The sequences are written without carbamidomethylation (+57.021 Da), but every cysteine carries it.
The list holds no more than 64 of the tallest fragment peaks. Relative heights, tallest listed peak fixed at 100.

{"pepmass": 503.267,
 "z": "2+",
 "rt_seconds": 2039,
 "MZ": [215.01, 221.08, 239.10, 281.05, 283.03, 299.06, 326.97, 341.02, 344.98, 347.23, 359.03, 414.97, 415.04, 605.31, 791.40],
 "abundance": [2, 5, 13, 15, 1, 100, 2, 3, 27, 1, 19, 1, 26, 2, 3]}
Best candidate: LTWEEK[Lactyl]K
Certainty: 0.35
Close rivals: LTWEEKK[Lactyl] [0.05]; something else [0.60]
These differ only in where the modification sits.
Observed mass: 1004.519 Da
Peak labels (top candidate): 347.23 [y2] | 605.31 [y4] | 791.40 [y5]

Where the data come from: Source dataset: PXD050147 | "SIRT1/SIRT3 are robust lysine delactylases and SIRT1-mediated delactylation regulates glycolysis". Origin (species): Homo sapiens. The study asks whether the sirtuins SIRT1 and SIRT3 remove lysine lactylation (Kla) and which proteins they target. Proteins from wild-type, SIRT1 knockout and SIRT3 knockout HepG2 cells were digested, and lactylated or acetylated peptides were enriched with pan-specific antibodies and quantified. The sample: strain: HepG2; material: cells; health: hepatoblastoma; genotype: SIRT1 knockout; extract: lysine lactylation peptide enrichment (pan anti-Kla). Digested with trypsin. Acquired on Q Exactive HF with HCD.